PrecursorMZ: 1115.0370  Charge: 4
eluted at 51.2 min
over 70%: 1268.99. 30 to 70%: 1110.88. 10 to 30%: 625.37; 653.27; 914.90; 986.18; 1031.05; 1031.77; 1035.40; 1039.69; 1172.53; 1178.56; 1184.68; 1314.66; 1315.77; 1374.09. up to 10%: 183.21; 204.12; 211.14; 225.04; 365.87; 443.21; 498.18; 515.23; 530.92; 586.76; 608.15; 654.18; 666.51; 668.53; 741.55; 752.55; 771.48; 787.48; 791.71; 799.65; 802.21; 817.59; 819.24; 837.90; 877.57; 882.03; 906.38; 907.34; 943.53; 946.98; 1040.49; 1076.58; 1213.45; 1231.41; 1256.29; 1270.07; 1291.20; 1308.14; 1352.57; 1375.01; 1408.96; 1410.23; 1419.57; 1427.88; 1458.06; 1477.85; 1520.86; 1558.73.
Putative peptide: VSDTIHPNNYLIRTEPEQGTLYSPEQTSLHESEGSLGNSR with an M+1 precursor
Confidence: weak, 55%
Competing matches: VSDTIHPNNYLIRTEPEQGTLYSPEQ(deam)TSLHESEGSLGNSR (very weak, 15%); VSDTIHPNNYLIRTEPEQ(deam)GTLYSPEQTSLHESEGSLGNSR (very weak, 10%)
Peak identities, taking the likeliest candidate: 498.18 = b5-H2O, 586.76 = y11++, 625.37 = a6, 653.27 = b6, 654.18 = b6 isotope, 819.24 = y8, 877.57 = b15++, 906.38 = y9, 907.34 = y9 isotope, 914.90 = y17++, 1035.40 = y10, 1039.69 = y19++, 1172.53 = y11, 1213.45 = b32+++, 1268.99 = y34+++, 1314.66 = y35+++ or b23++

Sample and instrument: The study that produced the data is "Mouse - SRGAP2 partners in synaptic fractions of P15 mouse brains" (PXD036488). The sample was sourced from Mus musculus. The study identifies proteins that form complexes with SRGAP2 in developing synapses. Sample details: strain: Swiss; material: brain synaptic membrane fraction; time: postnatal day 15; extract: co-immunoprecipitation, on-bead tryptic digest. Proteins were digested with trypsin. The instrument in this experiment was Orbitrap Fusion; ions were fragmented by HCD. The fragment scans are low resolution (about ±0.5 m/z).